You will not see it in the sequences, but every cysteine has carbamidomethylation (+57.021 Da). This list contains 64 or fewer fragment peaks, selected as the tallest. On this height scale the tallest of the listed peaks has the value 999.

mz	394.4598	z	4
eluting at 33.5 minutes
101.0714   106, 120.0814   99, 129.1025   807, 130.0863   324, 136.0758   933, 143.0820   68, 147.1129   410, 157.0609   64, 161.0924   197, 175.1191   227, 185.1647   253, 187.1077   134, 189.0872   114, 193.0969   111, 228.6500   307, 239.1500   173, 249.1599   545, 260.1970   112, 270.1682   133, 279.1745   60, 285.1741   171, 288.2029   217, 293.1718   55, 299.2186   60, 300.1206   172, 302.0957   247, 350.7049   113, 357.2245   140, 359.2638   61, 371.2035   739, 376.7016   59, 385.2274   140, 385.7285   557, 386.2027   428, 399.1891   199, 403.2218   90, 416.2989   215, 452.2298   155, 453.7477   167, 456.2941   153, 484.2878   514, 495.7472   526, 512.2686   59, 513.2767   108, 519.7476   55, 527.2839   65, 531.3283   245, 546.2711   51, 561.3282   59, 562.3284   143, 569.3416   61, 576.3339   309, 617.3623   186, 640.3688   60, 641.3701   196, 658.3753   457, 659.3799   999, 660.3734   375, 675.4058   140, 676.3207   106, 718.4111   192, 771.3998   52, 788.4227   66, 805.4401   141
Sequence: VRDLTSDQEDKIR, confident
Formula: C64H111N21O25
Calculated monoisotopic mass: 1573.8060 Da
Matched intensity: 30%
Bonds covered: 10 of 12
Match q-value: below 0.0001
Source protein: Small ribosomal subunit protein uS13 (rpsM, A0A3Q8C8L9)
Protein's organism: Liquorilactobacillus hordei
Annotated peaks:
* 175.1191 = y1
* 288.2029 = y2
* 416.2989 = y3
* 531.3283 = y4
* 660.3734 = y5
* 788.4227 = y6
* 452.2298 = y7(2+)
* 495.7472 = y8(2+)
* 546.2711 = y9(2+)
* 371.2035 = b3
* 484.2878 = b4
* 293.1718 = b5(2+)
* 771.3998 = y6-NH3
* 386.2027 = y6-NH3(2+)
* 239.1500 = b2-NH3
* 456.2941 = a4
* 101.0714 = imm. Q

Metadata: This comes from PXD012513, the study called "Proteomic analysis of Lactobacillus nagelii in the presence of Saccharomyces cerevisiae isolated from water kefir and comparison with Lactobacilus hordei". Cleavage enzyme: trypsin. Fragment spectra were generated by HCD and measured on Q Exactive HF.